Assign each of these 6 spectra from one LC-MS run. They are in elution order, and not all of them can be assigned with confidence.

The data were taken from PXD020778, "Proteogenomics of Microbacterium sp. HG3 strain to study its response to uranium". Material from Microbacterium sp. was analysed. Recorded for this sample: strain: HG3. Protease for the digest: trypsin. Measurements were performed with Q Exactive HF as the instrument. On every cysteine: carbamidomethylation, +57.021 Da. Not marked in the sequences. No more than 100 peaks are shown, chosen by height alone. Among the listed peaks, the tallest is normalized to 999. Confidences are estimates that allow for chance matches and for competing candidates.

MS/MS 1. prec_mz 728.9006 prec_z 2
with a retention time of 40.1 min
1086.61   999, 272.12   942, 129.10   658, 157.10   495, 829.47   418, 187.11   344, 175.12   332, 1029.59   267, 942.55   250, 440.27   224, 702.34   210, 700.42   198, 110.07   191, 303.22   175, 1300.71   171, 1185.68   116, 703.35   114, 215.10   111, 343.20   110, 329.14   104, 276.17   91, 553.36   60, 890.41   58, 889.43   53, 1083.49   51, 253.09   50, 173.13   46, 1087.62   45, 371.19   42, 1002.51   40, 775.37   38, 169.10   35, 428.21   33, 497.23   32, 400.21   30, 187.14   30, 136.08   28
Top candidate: GVDVGSIEFIHKR
How sure: very high
Modifications: none; Formula: C65H105N19O19; Intensity explained: 86%; Observed mass: 1455.787 Da; Order not fixed by the main ion series: G1-V2
Assignments: 175.12 y1; 303.22 y2; 440.27 y3; 553.36 y4; 700.42 y5; 829.47 y6; 942.55 y7; 1029.59 y8; 1086.61 y9; 1185.68 y10; 1300.71 y11; 157.10 b2; 272.12 b3; 371.19 b4; 428.21 b5; 497.23 b6-H2O; 129.10 a2; 343.20 a4; 187.11 int VD-CO; 215.10 int VD; 110.07 H immonium; 1087.62 y9 M+1

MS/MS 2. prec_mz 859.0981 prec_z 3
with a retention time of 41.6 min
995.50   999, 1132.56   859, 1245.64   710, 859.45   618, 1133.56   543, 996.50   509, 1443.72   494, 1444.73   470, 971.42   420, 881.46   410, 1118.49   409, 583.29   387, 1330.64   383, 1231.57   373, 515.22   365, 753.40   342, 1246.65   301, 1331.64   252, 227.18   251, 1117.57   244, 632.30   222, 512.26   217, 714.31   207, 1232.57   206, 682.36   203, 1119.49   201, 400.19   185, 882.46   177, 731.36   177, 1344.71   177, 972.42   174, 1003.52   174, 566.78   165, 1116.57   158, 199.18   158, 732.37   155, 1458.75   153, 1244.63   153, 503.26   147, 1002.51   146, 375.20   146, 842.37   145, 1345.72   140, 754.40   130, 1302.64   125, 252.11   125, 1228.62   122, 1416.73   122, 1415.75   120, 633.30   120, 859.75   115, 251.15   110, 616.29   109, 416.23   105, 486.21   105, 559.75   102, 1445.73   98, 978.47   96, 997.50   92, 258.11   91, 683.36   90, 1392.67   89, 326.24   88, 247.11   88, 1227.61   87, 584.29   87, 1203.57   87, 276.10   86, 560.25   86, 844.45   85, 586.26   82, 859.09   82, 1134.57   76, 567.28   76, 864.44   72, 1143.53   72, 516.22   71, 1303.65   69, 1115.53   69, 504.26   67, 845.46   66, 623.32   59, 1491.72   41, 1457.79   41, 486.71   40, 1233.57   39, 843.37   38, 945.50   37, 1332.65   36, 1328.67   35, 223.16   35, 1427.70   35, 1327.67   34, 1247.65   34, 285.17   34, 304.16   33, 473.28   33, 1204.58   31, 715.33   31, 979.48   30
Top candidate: RQDDAQQEFLVLHNQAVAHAER
How sure: very high
Modifications: none; Formula: C109H171N37O36; Intensity explained: 75%; Observed mass: 2574.272 Da; Order not fixed by the main ion series: R1-Q2, E21-R22
Assignments: 304.16 y2; 375.20 y3; 512.26 y4; 583.29 y5; 682.36 y6; 753.40 y7; 881.46 y8; 995.50 y9; 1132.56 y10; 566.78 y10 2+; 1245.64 y11; 623.32 y11 2+; 1344.71 y12; 1457.79 y13; 285.17 b2; 400.19 b3; 515.22 b4; 586.26 b5; 714.31 b6; 842.37 b7; 971.42 b8; 486.21 b8 2+; 1118.49 b9; 559.75 b9 2+; 1231.57 b10; 616.29 b10 2+; 1330.64 b11; 1443.72 b12; 864.44 y8-NH3; 978.47 y9-NH3; 1115.53 y10-NH3; 1228.62 y11-NH3; 1203.57 a10; 1302.64 a11; 859.09 parent 3+; 223.16 int LH-CO; 251.15 int LH; 252.11 int HN; 258.11 int QE; 486.71 b8 2+ M+1; 516.22 b4 M+1; 560.25 b9 2+ M+1; 567.28 y10 2+ M+1; 584.29 y5 M+1; 683.36 y6 M+1; 754.40 y7 M+1; 843.37 b7 M+1; 882.46 y8 M+1; 972.42 b8 M+1; 979.48 y9-NH3 M+1; 996.50 y9 M+1; 997.50 y9 M+2; 1119.49 b9 M+1; 1133.56 y10 M+1; 1134.57 y10 M+2; 1232.57 b10 M+1; 1233.57 b10 M+2; 1246.65 y11 M+1; 1247.65 y11 M+2; 1331.64 b11 M+1; 1332.65 b11 M+2; 1345.72 y12 M+1; 1444.73 b12 M+1; 1445.73 b12 M+2
Looks chimeric with: LIVM(+15.99)QNGTIVESGPSR, 2+, precursor 858.96. Ions: 227.18 b2; 326.24 b3; 416.23 y4; 473.28 b4; 503.26 y5; 632.30 y6; 844.45 y8; 945.50 y9; 1002.51 y10; 1116.57 y11

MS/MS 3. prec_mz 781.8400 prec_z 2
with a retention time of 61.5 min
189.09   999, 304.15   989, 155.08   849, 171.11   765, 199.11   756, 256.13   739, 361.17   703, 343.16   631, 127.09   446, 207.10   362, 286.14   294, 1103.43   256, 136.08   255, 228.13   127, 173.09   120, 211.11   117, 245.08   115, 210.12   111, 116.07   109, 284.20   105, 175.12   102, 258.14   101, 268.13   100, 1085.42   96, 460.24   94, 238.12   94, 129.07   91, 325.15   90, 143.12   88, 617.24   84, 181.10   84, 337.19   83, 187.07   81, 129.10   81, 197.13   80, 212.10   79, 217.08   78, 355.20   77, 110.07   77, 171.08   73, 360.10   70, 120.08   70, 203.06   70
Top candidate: LGLSDEDDEEVGPTS
How sure: high
Modifications: none; Formula: C63H99N15O31; Intensity explained: 82%; Observed mass: 1561.665 Da; Order not fixed by the main ion series: L1-G2, S4-E10, T14-S15
Assignments: 207.10 y2; 304.15 y3; 361.17 y4; 460.24 y5; 171.11 b2; 284.20 b3; 1103.43 b10; 189.09 y2-H2O; 286.14 y3-H2O; 343.16 y4-H2O; 1085.42 b10-H2O; 143.12 a2; 127.09 int GP-CO; 155.08 int GP; 181.10 int PT-H2O; 199.11 int PT; 203.06 int SD; 217.08 int DE-CO; 238.12 int GPT-H2O; 245.08 int DE; 256.13 int GPT; 258.14 int GLS; 355.20 int VGPT; 360.10 int DED

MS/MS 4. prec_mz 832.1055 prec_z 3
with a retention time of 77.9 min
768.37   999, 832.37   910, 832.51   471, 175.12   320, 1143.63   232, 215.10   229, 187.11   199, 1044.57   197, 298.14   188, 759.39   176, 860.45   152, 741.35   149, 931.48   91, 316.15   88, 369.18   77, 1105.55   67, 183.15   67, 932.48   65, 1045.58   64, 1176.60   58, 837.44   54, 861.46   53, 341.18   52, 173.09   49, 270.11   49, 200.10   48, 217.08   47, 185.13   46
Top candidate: VDTAQGPLFADHVVLATGTPITDR
How sure: high
Modifications: none; Formula: C110H176N30O36; Intensity explained: 45%; Observed mass: 2493.295 Da; Order not fixed by the main ion series: V1-D2, A4-V13, G18-D23
Assignments: 175.12 y1; 759.39 y7; 860.45 y8; 931.48 y9; 1044.57 y10; 1143.63 y11; 215.10 b2; 316.15 b3; 298.14 b3-H2O; 369.18 b4-H2O; 187.11 a2; 173.09 int TA; 185.13 int LA; 200.10 int AQ; 217.08 int DT; 861.46 y8 M+1; 932.48 y9 M+1; 1045.58 y10 M+1

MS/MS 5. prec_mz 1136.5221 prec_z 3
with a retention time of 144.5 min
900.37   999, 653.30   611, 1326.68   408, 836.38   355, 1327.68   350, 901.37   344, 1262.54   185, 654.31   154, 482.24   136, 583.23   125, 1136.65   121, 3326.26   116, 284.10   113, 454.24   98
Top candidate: (-17.03)-QIAWNGLGYEEDPAGSLTLFSFQPGYSDSM(+15.99)K
How sure: low
Observed mass: 3406.544 Da
Assignments: 583.23 y5; 900.37 y8; 1262.54 y11; 482.24 b4; 653.30 b6; 836.38 y8-CH4SO; 454.24 a4; 901.37 y8 M+1

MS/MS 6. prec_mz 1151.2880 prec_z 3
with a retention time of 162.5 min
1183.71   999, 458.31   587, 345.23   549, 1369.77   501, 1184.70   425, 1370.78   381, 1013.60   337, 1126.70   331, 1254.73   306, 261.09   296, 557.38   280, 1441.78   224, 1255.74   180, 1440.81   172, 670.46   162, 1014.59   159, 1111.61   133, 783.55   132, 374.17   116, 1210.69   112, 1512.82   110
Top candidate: EMLPVVDKPAIQYVVEEAADAGIDDILVIIGR
How sure: high
Modifications: none; Formula: C155H255N37O49S; Intensity explained: 95%; Observed mass: 3450.842 Da; Order not fixed by the main ion series: E1-M2, P4-V5, V6-A18, I30-R32
Assignments: 345.23 y3; 458.31 y4; 557.38 y5; 670.46 y6; 783.55 y7; 1013.60 y9; 1126.70 y10; 1183.71 y11; 1254.73 y12; 1369.77 y13; 1440.81 y14; 1441.78 y27 2+; 261.09 b2; 374.17 b3; 1014.59 y9 M+1; 1184.70 y11 M+1; 1255.74 y12 M+1; 1370.78 y13 M+1